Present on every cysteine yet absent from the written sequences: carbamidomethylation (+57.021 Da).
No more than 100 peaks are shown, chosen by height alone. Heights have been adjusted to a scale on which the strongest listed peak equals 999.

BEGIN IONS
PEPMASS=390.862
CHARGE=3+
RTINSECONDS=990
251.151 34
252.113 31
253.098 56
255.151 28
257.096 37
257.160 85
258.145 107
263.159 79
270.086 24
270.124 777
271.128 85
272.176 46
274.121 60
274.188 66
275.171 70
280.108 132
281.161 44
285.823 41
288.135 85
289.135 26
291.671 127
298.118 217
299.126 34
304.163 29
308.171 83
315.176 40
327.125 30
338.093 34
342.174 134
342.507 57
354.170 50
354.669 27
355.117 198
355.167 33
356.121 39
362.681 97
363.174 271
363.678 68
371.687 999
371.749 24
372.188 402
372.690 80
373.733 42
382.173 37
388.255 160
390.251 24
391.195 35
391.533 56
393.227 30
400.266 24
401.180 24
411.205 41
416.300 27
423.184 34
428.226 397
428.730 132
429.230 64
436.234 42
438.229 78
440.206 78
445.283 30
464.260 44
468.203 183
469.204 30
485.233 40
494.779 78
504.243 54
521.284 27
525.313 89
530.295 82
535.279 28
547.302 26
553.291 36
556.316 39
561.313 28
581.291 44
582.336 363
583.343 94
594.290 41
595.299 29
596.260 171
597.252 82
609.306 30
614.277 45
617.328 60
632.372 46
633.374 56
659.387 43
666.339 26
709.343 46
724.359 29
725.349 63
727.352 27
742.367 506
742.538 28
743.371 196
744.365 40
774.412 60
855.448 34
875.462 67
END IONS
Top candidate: EWICGHLQK
Certainty: confident, 99%
Competing matches: nothing close
Formula: C52H79N15O14S; Monoisotopic mass: 1169.5652 Da; Explained intensity: 57%; Bond coverage: 6 of 8; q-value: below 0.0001; Protein's organism: Myxococcus xanthus; Order taken from the database: E1-W2, Q8-K9
Peak assignments:
251.151: HL internal
257.160: y2-H2O
258.145: y2-NH3
263.159: y4²⁺
274.121: IC internal
275.171: y2
285.823: y7³⁺
288.135: a2
289.135: a2+i
291.671: y5²⁺
298.118: b2-H2O
308.171: GHL internal
355.117: CGH internal
356.121: CGH internal+i
363.174: y6-NH3²⁺
363.678: y6-NH3²⁺+i
371.687: y6²⁺
372.188: y6²⁺+i
372.690: y6²⁺+2i
388.255: y3
411.205: b3-H2O
428.226: y7²⁺
428.730: y7²⁺+i
429.230: y7²⁺+2i
468.203: ICGH internal
469.204: ICGH internal+i
525.313: y4
582.336: y5
583.343: y5+i
742.367: y6
743.371: y6+i
855.448: y7
Another precursor seems to contribute: RGTLQLDDVR/3 at m/z 391.55, with y2 274.188, b3 315.176, y4 504.243, b5 556.316, y5 617.328

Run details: Taxon: Myxococcus xanthus DK 1622. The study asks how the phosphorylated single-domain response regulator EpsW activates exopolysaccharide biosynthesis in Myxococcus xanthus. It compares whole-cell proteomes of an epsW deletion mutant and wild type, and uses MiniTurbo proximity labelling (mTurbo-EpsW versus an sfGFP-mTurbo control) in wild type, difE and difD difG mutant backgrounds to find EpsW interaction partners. Experimental condition: strain: DK1622 background; material: cells. The protein sample was treated with trypsin for digestion. Instrument: Orbitrap Exploris 480 (fragmentation by HCD).